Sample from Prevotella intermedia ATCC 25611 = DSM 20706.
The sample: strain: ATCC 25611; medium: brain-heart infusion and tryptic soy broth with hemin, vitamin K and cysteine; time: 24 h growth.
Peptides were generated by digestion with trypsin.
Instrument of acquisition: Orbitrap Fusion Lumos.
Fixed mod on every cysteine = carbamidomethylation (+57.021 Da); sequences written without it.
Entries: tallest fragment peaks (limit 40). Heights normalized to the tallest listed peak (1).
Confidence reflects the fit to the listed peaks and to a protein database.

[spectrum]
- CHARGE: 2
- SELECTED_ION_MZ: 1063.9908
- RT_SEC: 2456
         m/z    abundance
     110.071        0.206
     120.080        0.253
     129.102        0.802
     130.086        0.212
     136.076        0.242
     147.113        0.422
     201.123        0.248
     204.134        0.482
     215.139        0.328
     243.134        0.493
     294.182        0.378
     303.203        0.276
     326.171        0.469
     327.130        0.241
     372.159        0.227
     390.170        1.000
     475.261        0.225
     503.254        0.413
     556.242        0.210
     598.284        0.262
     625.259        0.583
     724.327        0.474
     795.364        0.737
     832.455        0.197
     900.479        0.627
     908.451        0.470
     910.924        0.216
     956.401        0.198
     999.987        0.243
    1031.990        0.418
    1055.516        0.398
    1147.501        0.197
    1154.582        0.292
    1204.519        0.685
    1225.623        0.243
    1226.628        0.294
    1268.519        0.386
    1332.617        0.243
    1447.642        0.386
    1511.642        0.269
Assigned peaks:
* 147.11 = y1 +K
* 294.18 = y2 +F
* 556.24 = y4 +DM[+15.9949]
* 1268.52 = y10
* 1511.64 = y12 +DK
* 243.13 = b2 +IE
* 390.17 = b3 +M[+15.9949]
* 503.25 = b4 +L
* 129.10 = y1-H2O
* 130.09 = y1-NH3
* 1147.50 = y9-CH4SO
* 1204.52 = y10-CH4SO
* 1332.62 = y11-CH4SO
* 1447.64 = y12-CH4SO
* 326.17 = b3-CH4SO
* 372.16 = b3-H2O
* 215.14 = a2
* 475.26 = a4
* 1031.99 = parent-CH4SO++
* 120.08 = imm F
* 136.08 = imm Y
Hits:
  IEM[+15.9949]LIDKGSFEEYDM[+15.9949]FK: 99%
Explained intensity: 55%
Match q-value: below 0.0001
Further peaks fit a co-eluting peptide: AAETHDVAIFVAPDNSAIVGK/2 at m/z 1063.04, with y2 204.13, y3 303.20, b6 625.26, b7 724.33, b8 795.36, y9 900.48, b9 908.45, b10 1055.52, b11 1154.58, b12 1225.62